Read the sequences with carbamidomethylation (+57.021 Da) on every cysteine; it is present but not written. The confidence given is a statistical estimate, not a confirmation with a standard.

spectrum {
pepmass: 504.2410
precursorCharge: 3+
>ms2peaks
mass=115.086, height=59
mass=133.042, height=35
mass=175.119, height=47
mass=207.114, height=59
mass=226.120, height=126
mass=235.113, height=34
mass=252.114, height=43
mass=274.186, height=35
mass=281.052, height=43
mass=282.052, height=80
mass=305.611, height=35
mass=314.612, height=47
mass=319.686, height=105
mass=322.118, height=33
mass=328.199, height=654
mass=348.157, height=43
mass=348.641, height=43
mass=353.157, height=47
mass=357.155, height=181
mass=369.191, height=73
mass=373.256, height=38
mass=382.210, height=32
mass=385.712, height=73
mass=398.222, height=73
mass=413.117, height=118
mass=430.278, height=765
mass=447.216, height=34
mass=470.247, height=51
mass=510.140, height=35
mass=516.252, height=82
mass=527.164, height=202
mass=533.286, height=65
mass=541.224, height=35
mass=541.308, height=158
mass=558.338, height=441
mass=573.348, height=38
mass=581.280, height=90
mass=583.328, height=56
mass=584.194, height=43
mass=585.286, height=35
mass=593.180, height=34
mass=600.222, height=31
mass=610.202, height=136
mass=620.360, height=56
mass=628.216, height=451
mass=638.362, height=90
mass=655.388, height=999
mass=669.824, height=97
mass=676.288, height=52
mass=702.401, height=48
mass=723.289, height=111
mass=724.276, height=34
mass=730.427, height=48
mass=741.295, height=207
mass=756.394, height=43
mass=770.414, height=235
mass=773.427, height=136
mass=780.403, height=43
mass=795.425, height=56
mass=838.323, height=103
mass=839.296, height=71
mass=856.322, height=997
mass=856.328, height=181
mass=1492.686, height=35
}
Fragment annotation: 655.388 is y6; 430.278 is y4; 328.199 is y6++; 628.216 is b5; 558.338 is y5; 770.414 is y7; 741.295 is b6; 527.164 is b4; 856.328 is b7; 541.308 is y5-NH3; 610.202 is b5-H2O; 226.120 is internal-PQ; 413.117 is b3; 723.289 is b6-H2O; 319.686 is y6-NH3++; 838.323 is b7-H2O; 638.362 is y6-NH3; 385.712 is y7++; 839.296 is b7-NH3; 175.119 is y1; 314.612 is b5++; 353.157 is internal-HNT; 373.256 is y3; 541.224 is b9++; 133.042 is imm(C(cam)); 274.186 is y2; 305.611 is b5-H2O++; 510.140 is b4-NH3; 724.276 is b6-NH3; 382.210 is internal-PQGV; 600.222 is a5
Proposed peptides:
  DCHNTLDPQGVVR [almost certain]
Calculated mass: 1509.6994 Da
Mass error: +1.2 ppm
Explained intensity: 66%
Bonds covered: 10 of 12
Precursor neutral mass: 1509.701 Da
Stretches of unproven order: D1-H3

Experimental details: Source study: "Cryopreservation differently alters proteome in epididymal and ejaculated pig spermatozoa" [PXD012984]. Species: Sus scrofa domesticus. Recorded for this sample: material: spermatozoa. Digestion of the proteins employed trypsin. The instrument was TripleTOF 5600.